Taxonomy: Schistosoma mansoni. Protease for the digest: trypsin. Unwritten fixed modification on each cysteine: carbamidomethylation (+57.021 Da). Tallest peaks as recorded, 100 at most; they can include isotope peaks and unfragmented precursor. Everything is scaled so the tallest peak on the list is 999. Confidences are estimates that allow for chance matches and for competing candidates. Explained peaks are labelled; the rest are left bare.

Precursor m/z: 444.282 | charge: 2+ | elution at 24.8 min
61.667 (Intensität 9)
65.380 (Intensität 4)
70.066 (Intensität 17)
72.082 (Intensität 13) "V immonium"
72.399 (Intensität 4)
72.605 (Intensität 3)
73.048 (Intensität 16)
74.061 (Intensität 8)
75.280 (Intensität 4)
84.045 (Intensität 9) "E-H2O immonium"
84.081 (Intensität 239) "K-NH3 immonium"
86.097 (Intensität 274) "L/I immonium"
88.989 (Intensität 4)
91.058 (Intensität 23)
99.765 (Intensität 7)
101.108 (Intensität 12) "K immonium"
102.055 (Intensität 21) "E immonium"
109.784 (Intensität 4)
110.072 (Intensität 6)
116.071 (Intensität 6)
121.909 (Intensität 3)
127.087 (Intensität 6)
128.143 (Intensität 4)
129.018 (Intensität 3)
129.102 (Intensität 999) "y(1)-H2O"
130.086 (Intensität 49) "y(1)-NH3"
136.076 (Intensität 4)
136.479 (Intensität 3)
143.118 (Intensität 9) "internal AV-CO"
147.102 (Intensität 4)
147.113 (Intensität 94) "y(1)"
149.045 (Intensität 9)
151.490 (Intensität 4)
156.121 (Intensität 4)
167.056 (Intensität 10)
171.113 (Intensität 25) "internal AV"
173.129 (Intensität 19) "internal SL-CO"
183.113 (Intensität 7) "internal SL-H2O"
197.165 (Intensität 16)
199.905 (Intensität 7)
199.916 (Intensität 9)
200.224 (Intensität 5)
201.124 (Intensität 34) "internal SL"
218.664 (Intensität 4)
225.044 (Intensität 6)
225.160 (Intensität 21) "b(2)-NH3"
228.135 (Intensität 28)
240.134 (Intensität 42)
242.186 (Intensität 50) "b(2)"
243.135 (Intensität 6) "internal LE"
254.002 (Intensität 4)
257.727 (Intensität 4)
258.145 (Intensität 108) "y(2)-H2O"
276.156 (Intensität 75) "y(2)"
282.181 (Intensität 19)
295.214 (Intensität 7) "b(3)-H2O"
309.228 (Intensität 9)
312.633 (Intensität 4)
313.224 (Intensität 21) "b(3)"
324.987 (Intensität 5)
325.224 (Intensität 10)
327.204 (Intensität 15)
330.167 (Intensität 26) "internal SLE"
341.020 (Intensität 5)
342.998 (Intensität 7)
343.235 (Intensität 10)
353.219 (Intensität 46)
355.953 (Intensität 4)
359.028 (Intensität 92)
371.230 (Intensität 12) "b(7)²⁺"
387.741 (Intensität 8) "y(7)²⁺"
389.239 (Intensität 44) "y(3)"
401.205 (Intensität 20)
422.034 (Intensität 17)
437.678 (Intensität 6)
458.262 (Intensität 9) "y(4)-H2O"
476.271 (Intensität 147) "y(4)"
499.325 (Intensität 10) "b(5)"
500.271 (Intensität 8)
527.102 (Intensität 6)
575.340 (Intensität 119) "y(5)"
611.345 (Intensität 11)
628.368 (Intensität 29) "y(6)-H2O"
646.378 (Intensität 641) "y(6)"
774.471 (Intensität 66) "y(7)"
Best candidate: LKAVSLEK (0.99)
Share of listed intensity explained: 84%
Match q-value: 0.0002
Measured neutral mass: 886.549 Da
Residues the ladder does not order: none